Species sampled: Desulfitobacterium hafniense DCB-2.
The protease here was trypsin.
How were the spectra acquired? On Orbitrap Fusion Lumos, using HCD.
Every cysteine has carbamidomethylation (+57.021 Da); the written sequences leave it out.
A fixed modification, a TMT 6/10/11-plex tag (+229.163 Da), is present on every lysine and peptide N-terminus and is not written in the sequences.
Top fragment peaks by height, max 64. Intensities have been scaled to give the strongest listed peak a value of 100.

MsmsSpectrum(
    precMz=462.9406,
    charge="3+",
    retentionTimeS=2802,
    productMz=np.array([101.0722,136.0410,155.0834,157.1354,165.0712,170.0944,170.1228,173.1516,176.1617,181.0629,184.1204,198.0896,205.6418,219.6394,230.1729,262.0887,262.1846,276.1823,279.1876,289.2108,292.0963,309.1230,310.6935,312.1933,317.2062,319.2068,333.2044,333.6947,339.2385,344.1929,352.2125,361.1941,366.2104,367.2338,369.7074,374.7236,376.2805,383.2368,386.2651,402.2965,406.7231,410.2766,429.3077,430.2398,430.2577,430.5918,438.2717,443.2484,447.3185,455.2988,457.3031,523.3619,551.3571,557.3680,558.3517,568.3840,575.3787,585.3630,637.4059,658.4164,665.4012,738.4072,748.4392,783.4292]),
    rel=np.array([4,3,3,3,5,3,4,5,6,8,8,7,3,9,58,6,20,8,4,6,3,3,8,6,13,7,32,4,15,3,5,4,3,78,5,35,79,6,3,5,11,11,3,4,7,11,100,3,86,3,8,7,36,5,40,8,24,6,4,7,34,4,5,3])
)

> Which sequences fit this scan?
HALNM[Oxidation]QAK
Confidence in the match: 99%

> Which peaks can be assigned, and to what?
101.0722 = Q immonium | 184.1204 = b1++ | 219.6394 = b2++ | 230.1729 = whole tag | 262.0887 = NM[Oxidation] internal | 276.1823 = b3++ | 333.2044 = b4++ | 339.2385 = a1 | 367.2338 = b1 | 376.2805 = y1 | 406.7231 = b5++ | 410.2766 = a2 | 429.3077 = y2-H2O | 438.2717 = b2 | 447.3185 = y2 | 523.3619 = a3 | 551.3571 = b3 | 557.3680 = y3-H2O | 558.3517 = y3-NH3 | 575.3787 = y3 | 637.4059 = a4 | 658.4164 = y4-CH4SO | 665.4012 = b4 | 748.4392 = b5-CH4SO

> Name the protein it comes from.
Hydrogen:quinone oxidoreductase (Dhaf_2742, B8FWF6), residues 176 to 183.

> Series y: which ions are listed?
y1, y2 and y3.

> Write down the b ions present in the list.
b1, b2, b3, b4 and b5.

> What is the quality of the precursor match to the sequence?
m/z calculated: 462.9358. Resulting error: +10.4 ppm.